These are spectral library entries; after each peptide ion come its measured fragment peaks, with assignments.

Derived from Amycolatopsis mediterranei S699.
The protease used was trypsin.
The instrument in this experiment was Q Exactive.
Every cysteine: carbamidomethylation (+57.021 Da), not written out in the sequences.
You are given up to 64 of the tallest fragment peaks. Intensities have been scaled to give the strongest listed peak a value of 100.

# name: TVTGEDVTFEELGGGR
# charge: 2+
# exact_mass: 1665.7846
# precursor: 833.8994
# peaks
mz 159.077 abund 21 internal TG | mz 173.128 abund 100 a2+ | mz 175.119 abund 6 y1+ | mz 201.123 abund 50 b2+ | mz 210.025 abund 12
mz 288.118 abund 10 internal TGE | mz 289.161 abund 5 y3+ | mz 303.691 abund 13 | mz 346.184 abund 9 y4+ | mz 403.141 abund 37
mz 459.265 abund 9 y5+ | mz 474.219 abund 11 | mz 502.214 abund 7 | mz 585.251 abund 8 b6-H2O+ | mz 588.308 abund 12 y6+
mz 603.257 abund 10 b6+ | mz 717.350 abund 29 y7+ | mz 864.418 abund 45 y8+ | mz 965.468 abund 93 y9+ | mz 1064.525 abund 28 y10+
mz 1179.565 abund 35 y11+ | mz 1365.617 abund 24 y13+ | mz 1466.667 abund 36 y14+
Match confidence: 99%

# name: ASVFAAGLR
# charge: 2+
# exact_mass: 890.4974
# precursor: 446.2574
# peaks
mz 70.066 abund 10 | mz 72.081 abund 100 immonium V | mz 74.060 abund 4 | mz 83.061 abund 2 | mz 84.045 abund 4
mz 84.081 abund 5 | mz 86.097 abund 37 immonium L/I | mz 88.040 abund 2 | mz 101.071 abund 1 | mz 102.055 abund 1
mz 110.071 abund 4 | mz 113.071 abund 2 | mz 120.072 abund 2 | mz 120.081 abund 30 immonium F | mz 127.086 abund 2
mz 129.102 abund 7 | mz 130.065 abund 2 | mz 131.081 abund 8 a2+ | mz 136.075 abund 6 | mz 141.103 abund 2
mz 143.118 abund 4 internal GL-CO | mz 147.112 abund 4 | mz 158.092 abund 4 y1-NH3+ | mz 159.077 abund 11 b2+ | mz 159.112 abund 6 internal SV-CO
mz 169.097 abund 4 internal SV-H2O | mz 171.113 abund 1 internal GL | mz 171.149 abund 2 | mz 173.128 abund 2 | mz 175.118 abund 14 y1+
mz 187.107 abund 37 internal SV | mz 191.118 abund 11 | mz 192.138 abund 6 | mz 193.142 abund 8 | mz 197.128 abund 4
mz 201.123 abund 5 | mz 209.399 abund 2 | mz 209.421 abund 2 | mz 215.102 abund 7 | mz 219.113 abund 9
mz 219.149 abund 10 internal VF-CO | mz 234.145 abund 4 | mz 240.134 abund 22 b3-H2O+ | mz 247.144 abund 5 internal VF | mz 248.160 abund 4
mz 252.036 abund 2 | mz 253.039 abund 2 | mz 258.144 abund 2 b3+ | mz 317.688 abund 2 y6++ | mz 318.182 abund 2
mz 345.223 abund 6 y3+ | mz 360.027 abund 4 | mz 360.197 abund 4 | mz 416.260 abund 23 y4+ | mz 476.267 abund 4
mz 487.222 abund 2 | mz 487.298 abund 48 y5+ | mz 575.337 abund 4 | mz 577.314 abund 9 | mz 634.366 abund 71 y6+
mz 674.406 abund 7 | mz 676.383 abund 10 | mz 733.434 abund 9 y7+ | mz 820.463 abund 1 y8+
Match confidence: 99%

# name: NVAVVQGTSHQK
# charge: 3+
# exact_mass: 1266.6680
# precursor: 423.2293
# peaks
mz 88.040 abund 23 | mz 101.071 abund 14 immonium Q | mz 102.055 abund 6 | mz 110.071 abund 11 immonium H | mz 117.102 abund 6
mz 127.087 abund 17 | mz 129.065 abund 7 | mz 129.102 abund 13 y1-H2O+ | mz 141.102 abund 21 | mz 143.118 abund 41
mz 147.113 abund 9 y1+ | mz 154.086 abund 8 | mz 157.060 abund 11 | mz 169.097 abund 22 | mz 171.112 abund 39
mz 171.149 abund 14 | mz 174.087 abund 22 | mz 175.119 abund 21 | mz 186.123 abund 100 a2+ | mz 202.082 abund 17
mz 208.105 abund 10 | mz 214.118 abund 19 b2+ | mz 228.134 abund 13 | mz 242.660 abund 6 | mz 251.102 abund 7
mz 257.160 abund 14 a3+ | mz 258.145 abund 7 y2-NH3+ | mz 270.181 abund 9 internal VAV | mz 275.170 abund 8 y2+ | mz 280.164 abund 7
mz 285.156 abund 9 b3+ | mz 303.214 abund 9 | mz 323.679 abund 9 | mz 358.192 abund 9 | mz 363.181 abund 10
mz 367.194 abund 45 b4-NH3+ | mz 372.187 abund 18 | mz 384.190 abund 7 y7-H2O++ | mz 384.687 abund 19 y7-NH3++ | mz 385.184 abund 11
mz 398.184 abund 5 | mz 402.281 abund 14 | mz 406.697 abund 10 | mz 412.224 abund 11 y3+ | mz 415.209 abund 18
mz 415.702 abund 45 | mz 425.714 abund 8 | mz 442.731 abund 8 y8++ | mz 443.232 abund 12 | mz 499.258 abund 8 y4+
mz 511.224 abund 7 | mz 531.324 abund 26 | mz 600.307 abund 6 y5+ | mz 639.315 abund 6 y6-H2O+ | mz 640.307 abund 6 y6-NH3+
mz 646.350 abund 61 | mz 657.331 abund 37 y6+ | mz 733.382 abund 37 | mz 743.368 abund 25 | mz 768.365 abund 20 y7-NH3+
mz 785.390 abund 9 y7+ | mz 786.390 abund 11 | mz 884.456 abund 12 y8+ | mz 885.458 abund 17
Match confidence: 99%

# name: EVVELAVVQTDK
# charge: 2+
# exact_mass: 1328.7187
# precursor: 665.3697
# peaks
mz 101.071 abund 2 immonium Q | mz 102.055 abund 11 a1+ | mz 110.071 abund 14 | mz 129.102 abund 23 y1-H2O+ | mz 136.075 abund 5
mz 143.118 abund 2 internal AV-CO | mz 147.113 abund 9 y1+ | mz 157.133 abund 9 internal LA-CO | mz 171.111 abund 3 internal AV | mz 171.149 abund 3 internal VV-CO
mz 175.119 abund 7 | mz 178.053 abund 28 | mz 183.113 abund 16 | mz 185.128 abund 8 internal LA | mz 199.144 abund 3 internal VV
mz 201.123 abund 100 a2+ | mz 201.144 abund 4 | mz 207.780 abund 15 | mz 210.024 abund 7 | mz 211.107 abund 14 b2-H2O+
mz 215.138 abund 3 | mz 221.129 abund 2 | mz 228.133 abund 9 internal VQ | mz 229.118 abund 99 b2+ | mz 249.123 abund 4
mz 262.139 abund 7 y2+ | mz 270.182 abund 3 internal AVV | mz 274.185 abund 2 | mz 282.180 abund 11 | mz 284.197 abund 2 internal LAV
mz 310.176 abund 28 b3-H2O+ | mz 314.171 abund 6 internal ELA | mz 328.187 abund 16 b3+ | mz 342.203 abund 12 internal VEL | mz 363.187 abund 24 y3+
mz 372.173 abund 3 | mz 413.238 abund 10 internal VELA | mz 439.220 abund 19 b4-H2O+ | mz 457.228 abund 9 b4+ | mz 471.241 abund 2
mz 473.233 abund 10 y4-H2O+ | mz 474.222 abund 12 y4-NH3+ | mz 484.309 abund 3 | mz 491.244 abund 22 y4+ | mz 512.308 abund 7
mz 552.300 abund 10 b5-H2O+ | mz 590.314 abund 45 y5+ | mz 608.801 abund 2 | mz 623.334 abund 4 b6-H2O+ | mz 641.346 abund 2 b6+
mz 689.382 abund 38 y6+ | mz 760.419 abund 71 y7+ | mz 873.503 abund 50 y8+ | mz 902.450 abund 3 | mz 931.468 abund 3
mz 960.461 abund 3 | mz 984.526 abund 7 y9-H2O+ | mz 1002.546 abund 43 y9+ | mz 1088.496 abund 8 | mz 1101.620 abund 27 y10+
Match confidence: 99%

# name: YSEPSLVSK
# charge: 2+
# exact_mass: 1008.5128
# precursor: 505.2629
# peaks
mz 70.066 abund 15 immonium P | mz 72.081 abund 13 immonium V | mz 84.045 abund 5 immonium E-H2O | mz 84.081 abund 4 immonium K-NH3 | mz 86.097 abund 12 immonium L/I
mz 91.055 abund 3 | mz 102.055 abund 13 immonium E | mz 110.071 abund 3 | mz 115.086 abund 3 | mz 119.049 abund 4
mz 120.081 abund 3 | mz 129.102 abund 10 y1-H2O+ | mz 130.086 abund 3 y1-NH3+ | mz 136.075 abund 100 immonium Y | mz 147.112 abund 7 y1+
mz 159.091 abund 5 | mz 173.091 abund 2 | mz 173.128 abund 2 internal SL-CO | mz 175.086 abund 4 | mz 175.118 abund 6
mz 178.053 abund 26 | mz 178.085 abund 7 | mz 185.091 abund 3 internal PS | mz 185.165 abund 3 | mz 187.108 abund 2 internal VS
mz 199.071 abund 4 | mz 201.123 abund 2 internal SL | mz 204.134 abund 2 | mz 210.025 abund 10 | mz 216.066 abund 4
mz 223.107 abund 25 a2+ | mz 226.118 abund 3 | mz 232.140 abund 8 | mz 233.091 abund 20 b2-H2O+ | mz 234.144 abund 13 y2+
mz 251.102 abund 12 b2+ | mz 280.164 abund 4 internal PSL-H2O | mz 298.176 abund 9 internal PSL | mz 315.694 abund 5 y6++ | mz 333.212 abund 10 y3+
mz 354.176 abund 2 | mz 361.165 abund 4 | mz 362.131 abund 6 b3-H2O+ | mz 369.250 abund 5 | mz 381.210 abund 4
mz 397.245 abund 7 internal PSLV | mz 409.208 abund 4 | mz 446.296 abund 3 y4+ | mz 461.209 abund 3 | mz 478.236 abund 3
mz 484.272 abund 2 internal PSLVS | mz 496.691 abund 3 | mz 508.275 abund 2 | mz 533.328 abund 6 y5+ | mz 557.364 abund 4
mz 595.305 abund 2 | mz 621.239 abund 11 | mz 630.380 abund 41 y6+ | mz 710.385 abund 2 | mz 741.413 abund 8 y7-H2O+
mz 759.422 abund 9 y7+ | mz 807.319 abund 2 | mz 823.308 abund 2 | mz 846.454 abund 16 y8+
Match confidence: 99%

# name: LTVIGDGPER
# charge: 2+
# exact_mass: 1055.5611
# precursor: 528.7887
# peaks
mz 74.061 abund 7 immonium T | mz 84.045 abund 2 immonium E-H2O | mz 84.081 abund 4 | mz 86.097 abund 85 immonium L/I | mz 101.071 abund 4
mz 102.055 abund 4 immonium E | mz 110.071 abund 5 | mz 120.081 abund 4 | mz 125.107 abund 2 | mz 129.102 abund 9
mz 130.066 abund 1 | mz 136.075 abund 2 | mz 142.122 abund 11 | mz 143.118 abund 2 internal IG-CO | mz 147.112 abund 4
mz 152.107 abund 8 | mz 157.133 abund 4 | mz 159.091 abund 2 | mz 169.133 abund 5 | mz 171.113 abund 2 internal IG
mz 173.128 abund 11 internal TV-CO | mz 175.119 abund 23 y1+ | mz 178.053 abund 8 | mz 185.129 abund 2 | mz 185.165 abund 30 internal VI-CO
mz 187.144 abund 40 a2+ | mz 197.128 abund 40 b2-H2O+ | mz 199.071 abund 2 | mz 201.123 abund 10 internal TV | mz 207.723 abund 2
mz 207.747 abund 5 | mz 213.160 abund 8 internal VI | mz 215.115 abund 2 | mz 215.139 abund 33 b2+ | mz 232.140 abund 4
mz 251.175 abund 6 | mz 263.069 abund 3 | mz 272.167 abund 2 | mz 296.196 abund 56 b3-H2O+ | mz 312.177 abund 4
mz 314.207 abund 9 b3+ | mz 372.188 abund 2 y7++ | mz 399.296 abund 2 | mz 401.212 abund 2 y3+ | mz 441.209 abund 2 y4-NH3+
mz 458.235 abund 81 y4+ | mz 539.304 abund 4 | mz 556.229 abund 2 | mz 573.261 abund 10 y5+ | mz 613.258 abund 4 y6-NH3+
mz 621.244 abund 2 | mz 630.283 abund 100 y6+ | mz 645.331 abund 2 | mz 667.357 abund 5 | mz 686.369 abund 2
mz 727.339 abund 5 | mz 743.367 abund 74 y7+ | mz 744.228 abund 2 | mz 745.381 abund 5 | mz 780.446 abund 2
mz 842.436 abund 46 y8+ | mz 873.470 abund 2 | mz 943.486 abund 12 y9+ | mz 953.457 abund 2
Match confidence: 99%